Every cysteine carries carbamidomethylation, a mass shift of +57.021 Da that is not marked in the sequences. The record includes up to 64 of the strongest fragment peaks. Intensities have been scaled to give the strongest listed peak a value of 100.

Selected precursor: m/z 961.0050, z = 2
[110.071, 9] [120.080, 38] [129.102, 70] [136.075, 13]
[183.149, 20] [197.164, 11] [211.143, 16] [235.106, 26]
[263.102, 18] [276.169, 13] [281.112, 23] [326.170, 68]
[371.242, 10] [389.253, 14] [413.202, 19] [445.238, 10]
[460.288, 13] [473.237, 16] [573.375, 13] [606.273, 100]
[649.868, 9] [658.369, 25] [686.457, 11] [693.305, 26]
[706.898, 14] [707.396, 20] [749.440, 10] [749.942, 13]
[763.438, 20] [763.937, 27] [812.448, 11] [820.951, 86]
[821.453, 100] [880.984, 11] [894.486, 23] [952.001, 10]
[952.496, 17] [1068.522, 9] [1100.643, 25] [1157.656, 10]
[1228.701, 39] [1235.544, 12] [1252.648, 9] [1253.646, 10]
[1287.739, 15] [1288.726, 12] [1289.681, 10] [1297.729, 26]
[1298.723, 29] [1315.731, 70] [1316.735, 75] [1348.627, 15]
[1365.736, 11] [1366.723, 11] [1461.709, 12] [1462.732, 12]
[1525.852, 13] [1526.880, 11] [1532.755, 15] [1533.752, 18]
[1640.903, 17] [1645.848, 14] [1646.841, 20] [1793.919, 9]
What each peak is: 281.11 -> y2 +FD, 606.27 -> y5 +PLD, 693.31 -> y6 +S, 1235.54 -> y11, 1348.63 -> y12 +L, 1461.71 -> y13 +L, 1532.76 -> y14 +A, 1645.85 -> y15 +L, 276.17 -> b2 +KF, 389.25 -> b3 +L, 460.29 -> b4 +A, 573.38 -> b5 +L, 686.46 -> b6 +L, 1100.64 -> b9 +REE, 1157.66 -> b10 +G, 1228.70 -> b11 +A, 1315.73 -> b12 +S, 658.37 -> b12++, 706.90 -> b13++ +P, 1525.85 -> b14 +L, 763.44 -> b14++, 1640.90 -> b15 +D, 820.95 -> b15++, 894.49 -> b16++ +F, 263.10 -> y2-H2O, 371.24 -> b3-H2O, 1297.73 -> b12-H2O, 1287.74 -> a12, 952.00 -> prec-H2O++, 952.50 -> prec-NH3++, 183.15 -> PL-CO internal, 211.14 -> PL internal, 326.17 -> PLD internal, 413.20 -> SPLD internal, 473.24 -> PLDF internal, 120.08 -> imm F, 707.40 -> b13++ M+1, 763.94 -> b14++ M+1, 821.45 -> b15++ M+1, 1298.72 -> b12-H2O M+1, 1316.74 -> b12 M+1, 1533.75 -> y14 M+1, 1646.84 -> y15 M+1
Plausible peptides:
- KFLALLREEGASPLDFD, 0.99
Precursor error: -2.0 ppm
Source protein: Vesicle-fusing ATPase (NSF, P46459)
Residues: 728-744
Taxon: Homo sapiens
Observed mass: 1919.995 Da

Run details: The sample material stems from Homo sapiens. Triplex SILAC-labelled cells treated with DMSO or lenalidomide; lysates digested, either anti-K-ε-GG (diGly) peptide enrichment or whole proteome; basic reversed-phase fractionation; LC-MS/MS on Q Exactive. Recorded for this sample: extract: whole proteome; method: triplex SILAC (light/medium/heavy), basic reversed-phase fractionation, Q Exactive; silac mix: light lenalidomide 1 uM, medium lenalidomide 10 uM, heavy DMSO; fraction: 17. These are HCD spectra.